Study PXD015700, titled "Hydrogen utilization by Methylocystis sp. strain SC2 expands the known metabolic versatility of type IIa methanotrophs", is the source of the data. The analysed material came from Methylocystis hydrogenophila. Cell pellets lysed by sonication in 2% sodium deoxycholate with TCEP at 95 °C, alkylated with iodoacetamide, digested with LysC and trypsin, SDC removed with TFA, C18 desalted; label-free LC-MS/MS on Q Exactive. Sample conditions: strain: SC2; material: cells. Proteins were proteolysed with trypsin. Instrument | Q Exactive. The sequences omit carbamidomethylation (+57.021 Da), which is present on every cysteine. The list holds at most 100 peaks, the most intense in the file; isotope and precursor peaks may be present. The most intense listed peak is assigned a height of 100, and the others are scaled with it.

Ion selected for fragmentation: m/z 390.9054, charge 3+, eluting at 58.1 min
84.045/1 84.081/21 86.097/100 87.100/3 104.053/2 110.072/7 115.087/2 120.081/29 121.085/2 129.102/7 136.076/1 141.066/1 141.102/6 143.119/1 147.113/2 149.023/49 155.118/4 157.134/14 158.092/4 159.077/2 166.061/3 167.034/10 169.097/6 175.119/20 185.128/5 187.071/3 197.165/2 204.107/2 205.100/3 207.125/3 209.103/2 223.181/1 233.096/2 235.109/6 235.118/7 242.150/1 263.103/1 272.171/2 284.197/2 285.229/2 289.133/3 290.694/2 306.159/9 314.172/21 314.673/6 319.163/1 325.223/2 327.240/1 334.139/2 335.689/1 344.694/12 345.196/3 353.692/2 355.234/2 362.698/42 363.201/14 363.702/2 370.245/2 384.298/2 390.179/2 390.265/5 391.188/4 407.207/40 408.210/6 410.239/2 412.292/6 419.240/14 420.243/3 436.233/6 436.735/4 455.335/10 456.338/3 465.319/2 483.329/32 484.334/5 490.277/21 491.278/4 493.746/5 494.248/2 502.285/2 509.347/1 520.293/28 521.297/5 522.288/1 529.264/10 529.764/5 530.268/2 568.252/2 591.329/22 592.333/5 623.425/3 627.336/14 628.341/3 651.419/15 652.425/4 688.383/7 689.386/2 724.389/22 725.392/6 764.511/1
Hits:
1. KLGLAPAITMR, 99%
Precursor mass error: -0.9 ppm; Cleavages seen: 7 of 10; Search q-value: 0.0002
Fragment ions: 84.081 -> imm. K-NH3 | 86.097 -> imm. L/I | 87.100 -> imm. L/I isotope | 104.053 -> imm. M | 141.102 -> b3-H2O++ | 158.092 -> y1-NH3+ | 169.097 -> int(AP) | 175.119 -> y1+ | 204.107 -> y3++ | 205.100 -> int(TM-CO) | 233.096 -> int(TM) | 242.150 -> int(GLA) | 284.197 -> int(LGL) | 289.133 -> y2-NH3+ | 290.694 -> b6++ | 306.159 -> y2+ | 335.689 -> y6-H2O++ | 344.694 -> y6++ | 345.196 -> y6++ isotope | 355.234 -> int(LGLA) | 384.298 -> a4+ | 407.207 -> y3+ | 408.210 -> y3+ isotope | 412.292 -> b4+ | 455.335 -> a5+ | 456.338 -> a5+ isotope | 465.319 -> b5-H2O+ | 483.329 -> b5+ | 484.334 -> b5+ isotope | 502.285 -> y4-H2O+ | 520.293 -> y4+ | 521.297 -> y4+ isotope | 591.329 -> y5+ | 592.333 -> y5+ isotope | 623.425 -> a7+ | 651.419 -> b7+ | 652.425 -> b7+ isotope | 688.383 -> y6+ | 689.386 -> y6+ isotope
Probable second peptide in the scan: LADFPHAPFR (3+), giving 185.128 -> b2+ | 419.240 -> y3+ | 490.277 -> y4+ | 627.336 -> y5+ | 724.389 -> y6+